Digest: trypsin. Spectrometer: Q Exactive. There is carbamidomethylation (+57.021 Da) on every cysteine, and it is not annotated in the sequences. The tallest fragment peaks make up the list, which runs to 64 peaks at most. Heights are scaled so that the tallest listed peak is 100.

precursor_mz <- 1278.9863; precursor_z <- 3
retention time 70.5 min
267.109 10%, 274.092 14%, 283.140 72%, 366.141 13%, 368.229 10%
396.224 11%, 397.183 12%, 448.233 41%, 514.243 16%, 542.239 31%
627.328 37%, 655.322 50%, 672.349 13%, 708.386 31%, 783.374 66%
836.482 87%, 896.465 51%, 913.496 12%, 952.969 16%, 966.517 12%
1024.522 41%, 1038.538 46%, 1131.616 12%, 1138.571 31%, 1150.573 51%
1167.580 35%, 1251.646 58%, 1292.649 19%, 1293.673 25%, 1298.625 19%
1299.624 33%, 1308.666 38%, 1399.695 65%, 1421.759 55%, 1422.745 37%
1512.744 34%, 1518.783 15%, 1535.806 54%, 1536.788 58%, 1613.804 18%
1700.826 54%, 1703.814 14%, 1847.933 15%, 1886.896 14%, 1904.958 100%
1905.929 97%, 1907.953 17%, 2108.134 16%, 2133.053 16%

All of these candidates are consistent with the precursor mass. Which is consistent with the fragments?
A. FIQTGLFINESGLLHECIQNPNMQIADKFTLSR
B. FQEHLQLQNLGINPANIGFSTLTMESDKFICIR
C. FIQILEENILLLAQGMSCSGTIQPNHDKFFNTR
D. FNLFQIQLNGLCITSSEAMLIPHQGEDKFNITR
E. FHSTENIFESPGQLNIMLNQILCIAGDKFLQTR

B, which is FQEHLQLQNLGINPANIGFSTLTMESDKFICIR.

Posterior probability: 0.99
Annotated peaks:
448.233 y3
708.386 y5
836.482 y6
1038.538 y8
1167.580 y9
1298.625 y10
1399.695 y11
1512.744 y12
1613.804 y13
1700.826 y14
1847.933 y15
1904.958 y16
952.969 y16++
1150.573 y20++
1292.649 y23++
542.239 b4
655.322 b5
783.374 b6
896.465 b7
1024.522 b8
1138.571 b9
1251.646 b10
1308.666 b11
1421.759 b12
1535.806 b13
1886.896 y16-H2O
1518.783 b13-NH3
514.243 a4
627.328 a5
267.109 int. EH
283.140 int. NPA
396.224 int. INPA
397.183 int. NPAN